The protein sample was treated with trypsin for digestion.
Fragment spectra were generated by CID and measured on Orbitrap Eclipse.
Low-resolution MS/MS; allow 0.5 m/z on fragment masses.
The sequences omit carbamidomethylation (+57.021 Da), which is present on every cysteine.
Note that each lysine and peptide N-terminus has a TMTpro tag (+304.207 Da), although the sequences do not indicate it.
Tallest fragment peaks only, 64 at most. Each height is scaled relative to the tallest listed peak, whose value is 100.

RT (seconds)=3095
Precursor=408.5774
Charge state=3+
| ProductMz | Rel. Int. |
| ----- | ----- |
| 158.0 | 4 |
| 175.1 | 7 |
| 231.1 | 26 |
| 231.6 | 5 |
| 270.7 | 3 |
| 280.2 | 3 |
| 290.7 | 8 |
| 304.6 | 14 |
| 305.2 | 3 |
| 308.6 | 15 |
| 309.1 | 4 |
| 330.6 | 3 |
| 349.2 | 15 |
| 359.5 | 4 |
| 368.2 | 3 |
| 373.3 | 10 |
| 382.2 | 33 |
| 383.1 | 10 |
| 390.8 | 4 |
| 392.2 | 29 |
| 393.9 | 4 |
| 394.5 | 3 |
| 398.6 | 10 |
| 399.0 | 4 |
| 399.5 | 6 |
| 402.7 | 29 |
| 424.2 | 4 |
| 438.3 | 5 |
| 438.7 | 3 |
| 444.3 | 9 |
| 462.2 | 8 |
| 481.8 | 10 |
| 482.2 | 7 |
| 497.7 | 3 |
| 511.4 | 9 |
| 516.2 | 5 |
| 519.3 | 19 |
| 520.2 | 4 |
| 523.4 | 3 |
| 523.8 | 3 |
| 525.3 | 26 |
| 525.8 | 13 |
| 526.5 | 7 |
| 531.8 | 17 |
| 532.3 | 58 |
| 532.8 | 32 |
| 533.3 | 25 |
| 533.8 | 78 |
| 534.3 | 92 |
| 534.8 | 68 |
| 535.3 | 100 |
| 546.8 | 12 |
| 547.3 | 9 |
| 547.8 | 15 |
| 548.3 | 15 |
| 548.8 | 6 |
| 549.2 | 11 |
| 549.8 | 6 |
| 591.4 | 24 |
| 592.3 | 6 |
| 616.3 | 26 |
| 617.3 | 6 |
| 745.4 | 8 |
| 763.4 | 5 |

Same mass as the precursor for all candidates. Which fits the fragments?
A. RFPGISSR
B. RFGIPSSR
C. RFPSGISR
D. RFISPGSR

The answer is A, RFPGISSR. b and y ions with a match: 14 for A, 12 for B, 10 for C and 9 for D.

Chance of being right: 0.99
Peak identities: {"b1^2+": 231.1, "b2^2+": 304.6, "y6^2+": 308.6, "y3": 349.2, "y7^2+ or b4^2+": 382.2, "prec-18^3+": 402.7, "b5^2+": 438.3, "y4": 462.2, "b6^2+": 481.8, "y5": 519.3, "y5 isotope": 520.2, "b7^2+": 525.3, "b2-17": 591.4, "b2-17 isotope": 592.3, "y6": 616.3, "y6 isotope": 617.3, "y7": 763.4}